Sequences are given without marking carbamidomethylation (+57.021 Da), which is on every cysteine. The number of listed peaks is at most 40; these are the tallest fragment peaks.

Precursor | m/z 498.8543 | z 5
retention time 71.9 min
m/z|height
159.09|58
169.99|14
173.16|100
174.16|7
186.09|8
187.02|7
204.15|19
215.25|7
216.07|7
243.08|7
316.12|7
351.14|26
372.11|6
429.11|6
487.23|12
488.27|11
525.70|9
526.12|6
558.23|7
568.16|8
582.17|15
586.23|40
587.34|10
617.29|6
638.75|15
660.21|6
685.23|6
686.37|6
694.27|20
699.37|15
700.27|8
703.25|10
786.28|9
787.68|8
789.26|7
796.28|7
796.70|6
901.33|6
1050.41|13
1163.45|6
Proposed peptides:
1) TVGGKEDVIWELLN[-17.0265]HAQEHFGK, 0.60
2) TVGGKEDVIWELLNHAQ[-17.0265]EHFGK, 0.30
The fragments leave the site open.
Precursor neutral mass: 2489.235 Da
Matched peaks (best match):
| m/z | ion |
|---|---|
| 159.09 | W immonium |
| 173.16 | a2 |
| 186.09 | y2-H2O |
| 204.15 | y2 |
| 351.14 | y3 |
| 582.17 | y10²⁺ |
| 617.29 | y5 |
| 638.75 | y11²⁺ |
| 694.27 | y12-H2O²⁺ |
| 703.25 | y12²⁺ |
| 786.28 | b8 |
| 796.28 | y13²⁺ |
| 1050.41 | y9 |
| 1163.45 | y10 |

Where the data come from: Digested with trypsin. Ions fragmented via HCD. Fragment m/z values are accurate only to about 0.5.